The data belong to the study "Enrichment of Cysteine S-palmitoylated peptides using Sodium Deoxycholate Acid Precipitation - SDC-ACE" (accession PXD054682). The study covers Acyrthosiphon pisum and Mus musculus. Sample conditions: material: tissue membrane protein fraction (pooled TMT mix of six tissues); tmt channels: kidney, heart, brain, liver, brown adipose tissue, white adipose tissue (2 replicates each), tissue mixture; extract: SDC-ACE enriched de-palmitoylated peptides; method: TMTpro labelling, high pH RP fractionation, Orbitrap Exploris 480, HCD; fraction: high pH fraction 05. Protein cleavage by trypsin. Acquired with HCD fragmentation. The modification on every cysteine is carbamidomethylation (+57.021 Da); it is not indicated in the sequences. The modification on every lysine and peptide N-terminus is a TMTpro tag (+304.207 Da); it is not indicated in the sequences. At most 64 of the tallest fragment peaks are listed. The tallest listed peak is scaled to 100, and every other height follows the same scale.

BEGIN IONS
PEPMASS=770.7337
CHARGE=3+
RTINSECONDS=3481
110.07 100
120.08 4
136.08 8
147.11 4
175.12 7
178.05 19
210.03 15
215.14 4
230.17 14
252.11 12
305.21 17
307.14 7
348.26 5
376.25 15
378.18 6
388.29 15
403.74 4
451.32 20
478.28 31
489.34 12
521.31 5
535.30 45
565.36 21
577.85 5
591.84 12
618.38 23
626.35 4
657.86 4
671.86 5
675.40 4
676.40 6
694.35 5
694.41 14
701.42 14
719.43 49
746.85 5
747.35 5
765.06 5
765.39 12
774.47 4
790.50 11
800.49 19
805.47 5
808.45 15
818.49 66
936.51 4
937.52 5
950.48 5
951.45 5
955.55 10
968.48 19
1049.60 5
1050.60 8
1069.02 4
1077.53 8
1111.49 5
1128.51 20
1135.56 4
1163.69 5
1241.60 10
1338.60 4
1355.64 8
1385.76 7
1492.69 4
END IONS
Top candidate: AIETVHNLCCNENK
Reliability: 0.99
Runners-up: nothing close
Mass error: +1.7 ppm | Share of listed intensity explained: 76% | Bond coverage: 13 of 13 | Precursor neutral mass: 2309.179 Da
Fragment matches:
| m/z | ion |
|---|---|
| 110.07 | immonium H |
| 818.49 | b5 |
| 719.43 | b4 |
| 535.30 | b7^2 |
| 478.28 | b6^2 |
| 618.38 | b3 |
| 565.36 | y2 |
| 451.32 | y1 |
| 1128.51 | y6 |
| 968.48 | y5 |
| 800.49 | b5-H2O |
| 305.21 | whole tag |
| 808.45 | y4 |
| 376.25 | b1 |
| 701.42 | b4-H2O |
| 694.41 | y3 |
| 765.39 | prec-NH3^3 isotope |
| 489.34 | b2 |
| 252.11 | int HN |
| 591.84 | b8^2 |
| 790.50 | a5 |
| 1241.60 | y7 |
| 955.55 | b6 |
| 1355.64 | y8 |
| 676.40 | y3-H2O |
| 747.35 | y9^2 isotope |
| 1111.49 | y6-NH3 |
| 746.85 | y9^2 |
| 951.45 | y5-NH3 |
| 348.26 | a1 |
| 765.06 | prec-NH3^3 |
| 671.86 | b9^2 |
| 1492.69 | y9 |
| 1338.60 | y8-NH3 |